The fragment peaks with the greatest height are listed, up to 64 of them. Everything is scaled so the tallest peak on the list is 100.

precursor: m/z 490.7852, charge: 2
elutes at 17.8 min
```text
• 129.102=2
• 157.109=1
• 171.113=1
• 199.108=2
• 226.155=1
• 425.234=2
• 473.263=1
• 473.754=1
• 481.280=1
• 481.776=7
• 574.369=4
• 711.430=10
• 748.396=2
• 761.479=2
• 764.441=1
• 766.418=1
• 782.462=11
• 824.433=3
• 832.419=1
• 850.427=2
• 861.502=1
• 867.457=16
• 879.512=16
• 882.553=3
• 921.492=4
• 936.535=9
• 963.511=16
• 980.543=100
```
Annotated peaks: 574.369 -> y5 | 711.430 -> y6 | 782.462 -> y7 | 879.512 -> y8 | 199.108 -> b2 | 425.234 -> b8(2+) | 764.441 -> y7-H2O | 861.502 -> y8-H2O | 171.113 -> a2 | 481.776 -> p-H2O(2+)
Suggested sequence: TPAHSRKAL
Certainty: almost certain
Other candidates: none close
Calculated monoisotopic mass: 979.5563 Da
Precursor error: -0.5 ppm
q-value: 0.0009
Measured neutral mass: 979.556 Da

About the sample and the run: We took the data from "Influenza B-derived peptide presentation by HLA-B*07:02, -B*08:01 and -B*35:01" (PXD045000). The sample was prepared from Homo sapiens. Sample conditions: strain: C1R.B*07:02; material: B-lymphoblastoid cells; genotype: transfected with HLA-B*07:02; treatment: uninfected; extract: HLA class I peptides immunopurified with W6/32 antibody; fraction: pool 4. Protease: none. The instrument used was Q Exactive.